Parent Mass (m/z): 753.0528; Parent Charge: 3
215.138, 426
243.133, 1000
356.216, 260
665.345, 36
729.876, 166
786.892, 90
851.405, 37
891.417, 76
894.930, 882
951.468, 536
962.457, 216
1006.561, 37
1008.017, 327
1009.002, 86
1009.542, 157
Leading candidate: LEILSENEGEHGGYKEIIAR (90%)
Formula: C98H157N27O34; Matched intensity: 88%; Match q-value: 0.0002; Precursor neutral mass: 2256.137 Da; Order not fixed by the main ion series: L1-E2, G9-H11, G12-R20
Labelled peaks: 1006.561 y9; 665.345 y12++; 729.876 y13++; 786.892 y14++; 851.405 y15++; 894.930 y16++; 951.468 y17++; 1008.017 y18++; 243.133 b2; 356.216 b3; 215.138 a2

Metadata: The sample material stems from Pseudomonas putida KT2440. Sample conditions: strain: PaW85 (KT2440 isogenic); material: whole cells; genotype: wild type; medium: M9 glucose + casamino acids; time: mid-log phase. Protease used: trypsin. MS instrument: LTQ Orbitrap XL.